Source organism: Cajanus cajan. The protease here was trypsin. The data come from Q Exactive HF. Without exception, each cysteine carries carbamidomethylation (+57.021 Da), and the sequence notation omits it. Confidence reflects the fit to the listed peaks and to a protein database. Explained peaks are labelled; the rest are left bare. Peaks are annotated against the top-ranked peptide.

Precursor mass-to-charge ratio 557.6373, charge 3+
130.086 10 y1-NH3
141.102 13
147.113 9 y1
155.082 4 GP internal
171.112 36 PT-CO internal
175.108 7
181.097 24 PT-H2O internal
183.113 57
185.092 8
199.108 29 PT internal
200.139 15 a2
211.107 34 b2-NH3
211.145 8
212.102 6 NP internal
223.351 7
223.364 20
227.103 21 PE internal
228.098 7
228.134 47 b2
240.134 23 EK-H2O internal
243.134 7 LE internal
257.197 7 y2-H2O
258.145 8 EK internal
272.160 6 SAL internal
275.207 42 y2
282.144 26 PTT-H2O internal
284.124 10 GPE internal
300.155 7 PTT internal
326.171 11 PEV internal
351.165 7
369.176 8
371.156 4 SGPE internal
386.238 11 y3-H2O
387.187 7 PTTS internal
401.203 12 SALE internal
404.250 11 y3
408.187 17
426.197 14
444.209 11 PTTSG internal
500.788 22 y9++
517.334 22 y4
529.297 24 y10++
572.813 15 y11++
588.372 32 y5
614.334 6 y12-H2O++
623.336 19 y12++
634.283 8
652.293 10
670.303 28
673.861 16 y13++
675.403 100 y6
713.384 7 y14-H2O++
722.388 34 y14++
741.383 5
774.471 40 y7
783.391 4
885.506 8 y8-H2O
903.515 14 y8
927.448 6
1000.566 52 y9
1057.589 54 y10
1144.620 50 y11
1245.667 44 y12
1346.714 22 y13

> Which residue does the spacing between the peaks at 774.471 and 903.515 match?
With a residue mass of 129.043, glutamate (E) matches the gap of 129.044.

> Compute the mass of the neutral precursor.
1669.890 Da, the result of (m/z minus 1.00728) times 3.

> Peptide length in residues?
The peptide is 16 residues long.

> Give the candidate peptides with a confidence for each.
1) INPTTSGPEVSALEKK, probability 99%